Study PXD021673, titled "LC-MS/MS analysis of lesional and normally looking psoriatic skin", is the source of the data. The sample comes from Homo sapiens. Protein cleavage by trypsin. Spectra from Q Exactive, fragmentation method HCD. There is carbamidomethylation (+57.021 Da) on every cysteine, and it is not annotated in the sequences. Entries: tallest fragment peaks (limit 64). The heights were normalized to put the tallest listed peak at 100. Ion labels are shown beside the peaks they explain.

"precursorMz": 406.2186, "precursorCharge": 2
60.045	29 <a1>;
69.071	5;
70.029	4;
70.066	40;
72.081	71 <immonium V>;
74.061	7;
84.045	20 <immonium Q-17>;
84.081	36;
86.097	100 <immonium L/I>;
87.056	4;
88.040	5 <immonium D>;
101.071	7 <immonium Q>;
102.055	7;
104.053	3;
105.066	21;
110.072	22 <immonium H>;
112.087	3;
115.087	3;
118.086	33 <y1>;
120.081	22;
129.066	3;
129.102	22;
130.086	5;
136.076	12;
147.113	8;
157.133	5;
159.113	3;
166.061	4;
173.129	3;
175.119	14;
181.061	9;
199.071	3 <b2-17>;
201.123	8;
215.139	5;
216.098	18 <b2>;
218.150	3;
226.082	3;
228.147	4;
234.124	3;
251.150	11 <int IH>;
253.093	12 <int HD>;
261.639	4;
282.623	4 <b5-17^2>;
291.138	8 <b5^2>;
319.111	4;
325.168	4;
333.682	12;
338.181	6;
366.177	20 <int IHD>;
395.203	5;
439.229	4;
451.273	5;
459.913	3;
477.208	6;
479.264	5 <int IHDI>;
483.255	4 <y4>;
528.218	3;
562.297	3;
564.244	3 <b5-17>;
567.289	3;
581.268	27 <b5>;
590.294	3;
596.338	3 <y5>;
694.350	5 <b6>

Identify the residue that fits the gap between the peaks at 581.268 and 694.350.
Taking the difference yields 113.082, in agreement with leucine or isoleucine (L/I), residue mass 113.084.

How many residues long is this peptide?
A total of 7 residues.

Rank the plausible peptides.
SQIHDIV
Certainty: strong